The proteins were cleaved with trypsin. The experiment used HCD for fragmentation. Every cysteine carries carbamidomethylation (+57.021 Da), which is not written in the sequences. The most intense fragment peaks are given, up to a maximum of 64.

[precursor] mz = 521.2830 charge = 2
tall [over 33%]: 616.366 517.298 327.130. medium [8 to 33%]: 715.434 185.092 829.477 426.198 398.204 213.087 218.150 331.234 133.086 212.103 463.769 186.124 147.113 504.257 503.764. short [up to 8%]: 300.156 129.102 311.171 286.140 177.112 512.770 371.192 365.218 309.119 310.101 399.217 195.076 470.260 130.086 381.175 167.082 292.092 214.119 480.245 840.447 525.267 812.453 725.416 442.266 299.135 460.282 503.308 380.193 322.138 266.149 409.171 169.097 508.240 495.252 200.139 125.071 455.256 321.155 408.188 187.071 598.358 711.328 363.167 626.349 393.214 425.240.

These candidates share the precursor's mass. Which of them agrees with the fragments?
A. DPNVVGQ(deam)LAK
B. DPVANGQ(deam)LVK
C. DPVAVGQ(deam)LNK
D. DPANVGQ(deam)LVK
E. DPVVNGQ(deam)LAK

Which one? A, DPNVVGQ(deam)LAK. Match counts for b and y ions: 13 for A, 4 for B, 4 for C, 4 for D and 10 for E.

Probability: 99%
Matched peaks:
147.113  y1 +K
218.150  y2 +A
331.234  y3 +L
517.298  y5 +GQ(deam)
616.366  y6 +V
715.434  y7 +V
829.477  y8 +N
463.769  y9 2+ +P
213.087  b2 +DP
327.130  b3 +N
426.198  b4 +V
525.267  b5 +V
711.328  b7 +GQ(deam)
129.102  y1-H2O
130.086  y1-NH3
200.139  y2-H2O
442.266  y4-H2O
812.453  y8-NH3
455.256  y9-NH3 2+
195.076  b2-H2O
309.119  b3-H2O
310.101  b3-NH3
408.188  b4-H2O
409.171  b4-NH3
508.240  b5-NH3
185.092  a2
299.135  a3
398.204  a4
512.770  parent-NH3 2+
186.124  int(NV-CO)
187.071  int(GQ(deam))
212.103  int(PN)
214.119  int(NV)
286.140  int(VGQ(deam))
300.156  int(GQ(deam)L)
311.171  int(PNV)
371.192  int(GQ(deam)LA)